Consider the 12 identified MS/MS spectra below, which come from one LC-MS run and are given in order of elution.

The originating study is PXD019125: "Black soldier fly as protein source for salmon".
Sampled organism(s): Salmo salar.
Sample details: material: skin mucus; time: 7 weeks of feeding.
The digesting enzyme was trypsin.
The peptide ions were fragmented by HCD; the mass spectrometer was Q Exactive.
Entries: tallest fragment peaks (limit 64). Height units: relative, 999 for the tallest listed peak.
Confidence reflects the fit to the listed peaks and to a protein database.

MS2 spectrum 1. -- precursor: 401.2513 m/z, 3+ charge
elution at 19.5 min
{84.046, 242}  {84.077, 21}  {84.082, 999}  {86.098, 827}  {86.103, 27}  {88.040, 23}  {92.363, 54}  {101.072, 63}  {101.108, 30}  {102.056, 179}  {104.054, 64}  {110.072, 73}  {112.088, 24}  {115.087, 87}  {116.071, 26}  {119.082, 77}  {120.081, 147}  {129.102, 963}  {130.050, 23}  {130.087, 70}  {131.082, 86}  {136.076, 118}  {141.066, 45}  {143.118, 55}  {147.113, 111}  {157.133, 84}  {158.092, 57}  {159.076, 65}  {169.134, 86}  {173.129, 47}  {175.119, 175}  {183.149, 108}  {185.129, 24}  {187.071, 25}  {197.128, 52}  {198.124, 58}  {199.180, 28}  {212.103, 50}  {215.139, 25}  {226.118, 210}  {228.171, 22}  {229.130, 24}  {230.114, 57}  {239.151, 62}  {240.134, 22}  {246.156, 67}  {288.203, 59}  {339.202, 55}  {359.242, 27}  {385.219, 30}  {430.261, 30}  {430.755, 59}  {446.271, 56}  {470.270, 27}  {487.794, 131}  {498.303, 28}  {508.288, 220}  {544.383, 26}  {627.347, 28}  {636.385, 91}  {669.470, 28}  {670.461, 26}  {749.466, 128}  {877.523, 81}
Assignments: y1 = 175.119; y2 = 288.203; y4 = 508.288; y5 = 636.385; y6 = 749.466; y7 = 877.523; y8++ = 487.794; b2 = 228.171; y1-NH3 = 158.092; y7-NH3++ = 430.755; a1 = 101.108; int(PQL) = 339.202; Imm-Q-NH3 = 84.046; Imm-K-NH3 = 84.082; Imm-L/I = 86.098; Imm-Q = 101.072; Imm-R-NH3 = 112.088; Imm-Y = 136.076
Shortlist:
  KVPQLKGYLR (0.99)
Formula: C56H96N16O13; Error: -1.8 ppm; Share of listed intensity explained: 49%; Order not fixed by the main ion series: K1-V2, G7-Y8

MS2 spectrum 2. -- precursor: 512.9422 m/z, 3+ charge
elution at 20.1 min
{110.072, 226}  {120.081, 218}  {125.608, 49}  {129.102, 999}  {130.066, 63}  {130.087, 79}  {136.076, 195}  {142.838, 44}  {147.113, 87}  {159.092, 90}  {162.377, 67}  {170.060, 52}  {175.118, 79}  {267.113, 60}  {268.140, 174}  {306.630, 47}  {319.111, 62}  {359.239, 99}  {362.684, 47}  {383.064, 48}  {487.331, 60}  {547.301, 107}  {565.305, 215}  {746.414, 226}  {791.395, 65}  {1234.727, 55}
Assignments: y1 = 175.118; y3 = 359.239; y4 = 487.331; y7 = 746.414; b2 = 268.140; b5 = 565.305; b7 = 791.395; b5-H2O = 547.301
Shortlist:
  [-17.0265]-QRPLSPESGDKLAR (0.90)
Formula: C65H109N21O22; Error: -0.5 ppm; Share of listed intensity explained: 29%; Order not fixed by the main ion series: Q1-R2, P3-S5, P6-E7, S8-D10, L12-A13

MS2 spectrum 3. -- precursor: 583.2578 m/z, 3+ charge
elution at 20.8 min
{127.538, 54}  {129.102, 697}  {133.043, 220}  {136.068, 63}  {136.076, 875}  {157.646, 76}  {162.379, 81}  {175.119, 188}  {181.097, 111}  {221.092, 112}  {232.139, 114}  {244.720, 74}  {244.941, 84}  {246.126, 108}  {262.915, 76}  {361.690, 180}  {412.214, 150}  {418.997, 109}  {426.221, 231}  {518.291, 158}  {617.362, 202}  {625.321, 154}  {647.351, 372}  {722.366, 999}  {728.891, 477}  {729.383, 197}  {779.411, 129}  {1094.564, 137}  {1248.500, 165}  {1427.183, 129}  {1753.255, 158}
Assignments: y1 = 175.119; y2 = 232.139; y4 = 426.221; y6 = 625.321; y7 = 722.366; y7++ = 361.690; y8++ = 412.214; b2 = 221.092; Imm-C(cam) = 133.043; Imm-Y = 136.076
Shortlist:
  YGC[+57.0215]C[+57.0215]LDGVTPAQGHGR (0.90)
Formula: C71H110N24O24S2; Error: -2.9 ppm; Share of listed intensity explained: 47%; Order not fixed by the main ion series: Y1-G2, C3-V8, A11-Q12, G13-H14

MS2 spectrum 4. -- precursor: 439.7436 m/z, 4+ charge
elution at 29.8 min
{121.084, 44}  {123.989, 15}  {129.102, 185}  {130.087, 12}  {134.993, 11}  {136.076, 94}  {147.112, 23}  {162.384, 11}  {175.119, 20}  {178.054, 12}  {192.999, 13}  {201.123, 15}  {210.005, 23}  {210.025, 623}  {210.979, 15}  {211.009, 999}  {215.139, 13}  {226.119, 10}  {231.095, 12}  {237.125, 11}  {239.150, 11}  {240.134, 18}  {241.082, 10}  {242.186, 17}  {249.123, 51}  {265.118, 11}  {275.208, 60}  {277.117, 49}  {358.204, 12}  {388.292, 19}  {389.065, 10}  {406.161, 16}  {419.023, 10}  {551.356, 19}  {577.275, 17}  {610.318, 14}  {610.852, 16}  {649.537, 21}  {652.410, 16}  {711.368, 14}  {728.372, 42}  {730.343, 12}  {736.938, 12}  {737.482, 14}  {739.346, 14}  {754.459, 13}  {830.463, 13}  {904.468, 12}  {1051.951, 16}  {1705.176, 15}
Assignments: y1 = 147.112; y2 = 275.208; y3 = 388.292; y4 = 551.356; b2 = 277.117; b3 = 406.161; y1-H2O = 129.102; y1-NH3 = 130.087; y10-NH3++ = 610.852; a2 = 249.123; Imm-Y = 136.076
Shortlist:
  FEEIQKEVTTYIKK (0.90)
Formula: C81H130N18O25; Error: -0.1 ppm; Share of listed intensity explained: 20%; Order not fixed by the main ion series: F1-E2, I4-T10

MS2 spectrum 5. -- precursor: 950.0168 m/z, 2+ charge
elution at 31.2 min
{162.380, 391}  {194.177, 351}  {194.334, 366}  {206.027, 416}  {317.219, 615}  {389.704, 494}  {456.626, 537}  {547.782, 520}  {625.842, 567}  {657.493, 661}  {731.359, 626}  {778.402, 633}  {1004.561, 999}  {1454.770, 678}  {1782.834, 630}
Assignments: y3 = 317.219; b7 = 778.402; b9 = 1004.561; b12 = 1454.770; b11-H2O++ = 625.842
Shortlist:
  LGGREQHIIYTWQGLK (0.90)
Formula: C87H135N25O23; Error: +1.5 ppm; Share of listed intensity explained: 41%; Order not fixed by the main ion series: L1-H7, Y10-W12, G14-K16

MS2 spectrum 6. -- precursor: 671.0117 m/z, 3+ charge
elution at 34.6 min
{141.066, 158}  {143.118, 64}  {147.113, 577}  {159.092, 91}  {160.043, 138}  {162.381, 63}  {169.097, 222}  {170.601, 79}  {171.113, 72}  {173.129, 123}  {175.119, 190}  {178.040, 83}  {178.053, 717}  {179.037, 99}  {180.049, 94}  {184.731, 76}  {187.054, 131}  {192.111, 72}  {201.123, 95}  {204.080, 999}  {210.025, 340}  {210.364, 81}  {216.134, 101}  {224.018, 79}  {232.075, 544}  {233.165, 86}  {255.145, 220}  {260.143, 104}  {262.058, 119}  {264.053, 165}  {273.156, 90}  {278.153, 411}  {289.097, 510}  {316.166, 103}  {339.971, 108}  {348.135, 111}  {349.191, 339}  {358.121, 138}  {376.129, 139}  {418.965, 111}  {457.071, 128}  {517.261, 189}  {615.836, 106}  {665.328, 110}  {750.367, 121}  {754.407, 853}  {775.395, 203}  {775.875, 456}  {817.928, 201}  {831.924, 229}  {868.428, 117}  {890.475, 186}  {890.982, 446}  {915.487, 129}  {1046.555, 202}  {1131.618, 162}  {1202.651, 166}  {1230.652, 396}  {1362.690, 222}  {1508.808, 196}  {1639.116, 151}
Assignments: y1 = 147.113; y2 = 278.153; y3 = 349.191; y13++ = 754.407; y16++ = 890.475; b2 = 232.075; b3 = 289.097; b4 = 376.129; b15++ = 831.924; y2-H2O = 260.143; b4-H2O = 358.121; a2 = 204.080; a4 = 348.135; int(PA) = 169.097; int(SK) = 216.134; int(GSK-H2O) = 255.145; int(GSK) = 273.156; int(PAF) = 316.166
Shortlist:
  C[+57.0215]AGSKPAFFAERLNLAMK (0.90)
Formula: C89H143N25O24S2; Error: -2.3 ppm; Share of listed intensity explained: 45%; Order not fixed by the main ion series: C1-A2, P6-L15

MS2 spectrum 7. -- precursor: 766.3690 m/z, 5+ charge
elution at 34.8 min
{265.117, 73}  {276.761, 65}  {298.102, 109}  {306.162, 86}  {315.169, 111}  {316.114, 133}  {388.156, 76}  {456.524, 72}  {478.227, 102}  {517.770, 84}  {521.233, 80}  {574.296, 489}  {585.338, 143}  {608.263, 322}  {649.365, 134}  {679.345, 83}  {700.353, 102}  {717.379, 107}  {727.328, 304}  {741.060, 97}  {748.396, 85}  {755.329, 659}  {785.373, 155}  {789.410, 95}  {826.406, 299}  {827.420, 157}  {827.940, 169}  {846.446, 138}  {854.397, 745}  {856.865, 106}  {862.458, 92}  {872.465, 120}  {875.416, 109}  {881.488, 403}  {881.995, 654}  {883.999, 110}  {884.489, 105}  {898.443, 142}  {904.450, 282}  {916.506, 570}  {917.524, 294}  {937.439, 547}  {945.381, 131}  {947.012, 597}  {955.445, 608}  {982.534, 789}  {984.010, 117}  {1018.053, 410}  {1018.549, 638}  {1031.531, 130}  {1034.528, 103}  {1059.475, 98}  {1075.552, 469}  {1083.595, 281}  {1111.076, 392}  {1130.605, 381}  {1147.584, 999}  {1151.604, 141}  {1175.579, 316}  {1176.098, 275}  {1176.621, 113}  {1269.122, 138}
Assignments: y8 = 916.506; y9 = 1031.531; y10 = 1130.605; y16++ = 881.488; y17++ = 947.012; y18++ = 982.534; y19++ = 1018.053; y20++ = 1075.552; y20+++ = 717.379; y21++ = 1111.076; y21+++ = 741.060; y22++ = 1175.579; b5 = 608.263; b6 = 755.329; b7 = 854.397; b8 = 955.445; b8++ = 478.227; b8-H2O = 937.439; a7 = 826.406; int(TY) = 265.117; int(GEE-H2O) = 298.102; int(TNV) = 315.169; int(GEE) = 316.114; y16++ isotope = 881.995; y19++ isotope = 1018.549
Shortlist:
  SRC[+57.0215]FGFVTYSSGEEADAAMAARPHVVDGTNVELKR (0.90)
Formula: C163H255N49O54S2; Error: -1.8 ppm; Share of listed intensity explained: 61%; Order not fixed by the main ion series: S1-G5, Y9-E13, A20-V25, G28-R35

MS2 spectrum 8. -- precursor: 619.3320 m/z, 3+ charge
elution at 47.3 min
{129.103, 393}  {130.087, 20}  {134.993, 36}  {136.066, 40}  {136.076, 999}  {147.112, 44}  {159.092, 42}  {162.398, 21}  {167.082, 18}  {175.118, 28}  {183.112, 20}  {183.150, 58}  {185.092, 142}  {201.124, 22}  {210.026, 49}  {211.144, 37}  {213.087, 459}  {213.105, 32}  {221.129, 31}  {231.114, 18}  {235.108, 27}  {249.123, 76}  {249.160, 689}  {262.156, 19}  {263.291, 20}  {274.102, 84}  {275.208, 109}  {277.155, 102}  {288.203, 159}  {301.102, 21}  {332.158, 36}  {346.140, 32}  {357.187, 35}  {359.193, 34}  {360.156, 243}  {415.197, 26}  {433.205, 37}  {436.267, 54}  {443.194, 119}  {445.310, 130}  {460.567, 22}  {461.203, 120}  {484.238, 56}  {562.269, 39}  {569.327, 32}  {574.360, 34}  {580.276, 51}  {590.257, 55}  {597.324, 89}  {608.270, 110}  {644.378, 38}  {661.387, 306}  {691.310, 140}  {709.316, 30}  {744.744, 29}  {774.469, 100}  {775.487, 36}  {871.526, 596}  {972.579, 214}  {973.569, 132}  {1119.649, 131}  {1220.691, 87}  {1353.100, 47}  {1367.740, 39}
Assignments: y1 = 147.112; y2 = 275.208; y4 = 445.310; y5 = 574.360; y6 = 661.387; y7 = 774.469; y8 = 871.526; y8++ = 436.267; y9 = 972.579; y10 = 1119.649; y11 = 1220.691; y12 = 1367.740; b2 = 277.155; y1-H2O = 129.103; y1-NH3 = 130.087; a2 = 249.160; int(LS-H2O) = 183.112; int(LP-CO) = 183.150; int(PD-CO) = 185.092; int(LS) = 201.124; int(LP) = 211.144; int(PD) = 213.087; int(FT-CO) = 221.129; int(FT-H2O) = 231.114; int(FT) = 249.123; int(SEG) = 274.102; int(PDF) = 360.156; int(PDFT) = 461.203; int(PLSEG) = 484.238; int(PLSEGI) = 597.324; int(PDFTF) = 608.270; int(PDFTFT) = 709.316; Imm-Y = 136.076
Shortlist:
  YLPDFTFTPLSEGIKK (0.99)
Formula: C89H134N18O25; Error: -1.4 ppm; Share of listed intensity explained: 80%; Order not fixed by the main ion series: Y1-L2, P3-D4, G13-I14

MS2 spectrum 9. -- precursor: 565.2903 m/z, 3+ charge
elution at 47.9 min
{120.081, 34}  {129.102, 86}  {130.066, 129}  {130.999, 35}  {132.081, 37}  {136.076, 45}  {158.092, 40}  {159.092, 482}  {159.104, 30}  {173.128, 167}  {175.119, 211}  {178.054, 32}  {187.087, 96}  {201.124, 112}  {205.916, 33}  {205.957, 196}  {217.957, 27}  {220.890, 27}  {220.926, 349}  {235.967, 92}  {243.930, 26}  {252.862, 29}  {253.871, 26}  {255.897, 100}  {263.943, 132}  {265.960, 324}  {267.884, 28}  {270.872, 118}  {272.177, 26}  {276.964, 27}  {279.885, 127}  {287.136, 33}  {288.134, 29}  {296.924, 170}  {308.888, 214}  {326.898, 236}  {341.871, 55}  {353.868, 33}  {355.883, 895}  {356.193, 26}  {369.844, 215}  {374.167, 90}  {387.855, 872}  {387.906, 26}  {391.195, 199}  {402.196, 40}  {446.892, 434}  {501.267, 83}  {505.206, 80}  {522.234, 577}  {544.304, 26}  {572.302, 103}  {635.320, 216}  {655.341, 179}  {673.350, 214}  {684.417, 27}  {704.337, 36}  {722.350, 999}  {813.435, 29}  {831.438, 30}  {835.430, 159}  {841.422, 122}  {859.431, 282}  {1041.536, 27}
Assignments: y1 = 175.119; y3 = 391.195; y4 = 522.234; y5 = 635.320; y6 = 722.350; y7 = 835.430; b4 = 402.196; b5 = 501.267; b6 = 572.302; b7 = 673.350; b8 = 859.431; y1-NH3 = 158.092; y2-NH3 = 287.136; y3-NH3 = 374.167; y4-NH3 = 505.206; b7-H2O = 655.341; b8-H2O = 841.422; b10-H2O = 1041.536; a8 = 831.438; int(IS-CO) = 173.128; int(IS) = 201.124; int(TW) = 288.134; Imm-W = 159.092
Shortlist:
  KGTDVATWISIMSER (0.99)
Formula: C73H120N20O24S; Error: -0.8 ppm; Share of listed intensity explained: 45%; Order not fixed by the main ion series: K1-D4, S13-E14

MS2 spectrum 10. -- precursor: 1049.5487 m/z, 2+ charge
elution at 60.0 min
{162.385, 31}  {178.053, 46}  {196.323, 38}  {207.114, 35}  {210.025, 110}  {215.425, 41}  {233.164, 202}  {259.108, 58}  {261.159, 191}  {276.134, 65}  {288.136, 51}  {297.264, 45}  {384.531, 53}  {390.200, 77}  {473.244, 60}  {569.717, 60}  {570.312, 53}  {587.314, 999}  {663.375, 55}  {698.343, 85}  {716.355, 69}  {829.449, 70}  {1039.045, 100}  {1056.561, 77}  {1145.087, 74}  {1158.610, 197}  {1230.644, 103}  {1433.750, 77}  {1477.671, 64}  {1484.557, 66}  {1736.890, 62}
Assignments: y6 = 587.314; y7 = 716.355; y8 = 829.449; y11 = 1056.561; y14 = 1433.750; b2 = 261.159; b3 = 390.200; y7-H2O = 698.343; y12-H2O++ = 570.312; a2 = 233.164; int(FQ) = 276.134
Shortlist:
  FLEFQYLTGGLLEPGTGQK (0.90)
Formula: C98H148N22O29; Error: +2.2 ppm; Share of listed intensity explained: 59%; Order not fixed by the main ion series: F1-L2, F4-Q5, Y6-T8, G9-L11, P14-K19

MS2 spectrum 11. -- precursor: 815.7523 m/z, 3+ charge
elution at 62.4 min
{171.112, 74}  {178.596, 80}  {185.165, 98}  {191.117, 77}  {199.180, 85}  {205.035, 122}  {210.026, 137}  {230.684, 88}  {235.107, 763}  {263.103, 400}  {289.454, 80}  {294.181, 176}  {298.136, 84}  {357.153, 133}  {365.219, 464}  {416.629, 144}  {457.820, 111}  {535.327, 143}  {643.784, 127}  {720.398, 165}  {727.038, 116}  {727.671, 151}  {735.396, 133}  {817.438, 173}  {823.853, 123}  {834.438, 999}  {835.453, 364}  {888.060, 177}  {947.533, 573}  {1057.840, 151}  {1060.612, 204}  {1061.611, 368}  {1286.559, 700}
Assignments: y2 = 294.181; y3 = 365.219; y5 = 535.327; y7 = 720.398; y8 = 834.438; y9 = 947.533; y10 = 1060.612; b2 = 263.103; b11 = 1286.559; b11++ = 643.784; a2 = 235.107; int(GL) = 171.112; int(NNAG) = 357.153
Shortlist:
  DFFNEKYGGLDVLINNAGIAFK (0.90)
Formula: C114H169N27O33; Error: -1.0 ppm; Share of listed intensity explained: 63%; Order not fixed by the main ion series: D1-F2, F3-D11, N16-A17, G18-I19, F21-K22

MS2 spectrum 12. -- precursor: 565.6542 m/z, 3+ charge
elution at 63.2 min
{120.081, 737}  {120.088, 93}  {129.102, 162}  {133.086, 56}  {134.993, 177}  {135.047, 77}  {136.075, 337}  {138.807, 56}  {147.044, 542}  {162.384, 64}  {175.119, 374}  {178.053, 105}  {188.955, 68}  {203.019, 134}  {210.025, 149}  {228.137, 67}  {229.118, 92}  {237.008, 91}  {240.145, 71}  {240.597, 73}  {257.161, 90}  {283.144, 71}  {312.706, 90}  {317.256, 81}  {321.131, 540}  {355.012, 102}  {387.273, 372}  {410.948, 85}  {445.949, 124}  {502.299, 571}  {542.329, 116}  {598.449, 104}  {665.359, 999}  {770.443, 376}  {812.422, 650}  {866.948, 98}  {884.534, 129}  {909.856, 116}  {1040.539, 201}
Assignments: y1 = 175.119; y3 = 387.273; y4 = 502.299; y5 = 665.359; y6 = 812.422; y8 = 1040.539; b5 = 542.329; b7 = 770.443; y2-NH3 = 257.161; int(LD) = 229.118; Imm-F = 120.081; Imm-Y = 136.075
Shortlist:
  SKINVLDIFYDLVR (0.98)
Formula: C79H127N19O22; Error: +0.3 ppm; Share of listed intensity explained: 58%; Order not fixed by the main ion series: S1-V5, L12-V13